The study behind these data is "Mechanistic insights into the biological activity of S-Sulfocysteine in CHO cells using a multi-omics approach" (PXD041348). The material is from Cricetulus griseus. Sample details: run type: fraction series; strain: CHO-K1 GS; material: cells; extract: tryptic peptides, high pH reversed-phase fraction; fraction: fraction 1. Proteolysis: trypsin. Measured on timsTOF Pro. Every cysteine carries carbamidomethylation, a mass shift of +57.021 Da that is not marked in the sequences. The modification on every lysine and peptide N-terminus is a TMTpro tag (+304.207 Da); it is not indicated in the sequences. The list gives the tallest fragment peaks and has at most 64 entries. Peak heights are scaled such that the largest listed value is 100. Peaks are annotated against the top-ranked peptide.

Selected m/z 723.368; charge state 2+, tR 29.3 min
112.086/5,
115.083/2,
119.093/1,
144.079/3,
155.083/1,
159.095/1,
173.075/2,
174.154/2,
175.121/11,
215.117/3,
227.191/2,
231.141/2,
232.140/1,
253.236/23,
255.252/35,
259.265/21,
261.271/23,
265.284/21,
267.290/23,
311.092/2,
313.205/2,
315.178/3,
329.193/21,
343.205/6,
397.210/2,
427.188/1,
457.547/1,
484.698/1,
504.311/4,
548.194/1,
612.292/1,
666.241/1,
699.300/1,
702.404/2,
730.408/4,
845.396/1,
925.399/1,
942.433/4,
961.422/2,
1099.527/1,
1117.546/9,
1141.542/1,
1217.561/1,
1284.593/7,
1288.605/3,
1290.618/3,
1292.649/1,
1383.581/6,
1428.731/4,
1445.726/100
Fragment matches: y1+ +R 175.12, y2+ +G 232.14, y3+ +P 329.19, y9+ 942.43, b2+ +AQ 504.31, b4+ +PE 730.41, b8+ 1117.55, y2-NH3+ 215.12, y4-NH3+ 427.19, y7-NH3+ 699.30, y9-NH3+ 925.40, b8-H2O+ 1099.53, prec+ 1445.73, imm. R-NH3 112.09
Shortlist:
- AQPEQGSDPGR, 99%
Mods: only the fixed ones
Formula: C53[13C]7H97N17[15N]2O22
Intensity explained: 44%
Bond coverage: 5 of 10
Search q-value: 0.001
Protein: protein-lysine 6-oxidase (Loxl1, A0A8C2MFG0)
Taxon: Cricetulus griseus
Measured neutral mass: 1444.721 Da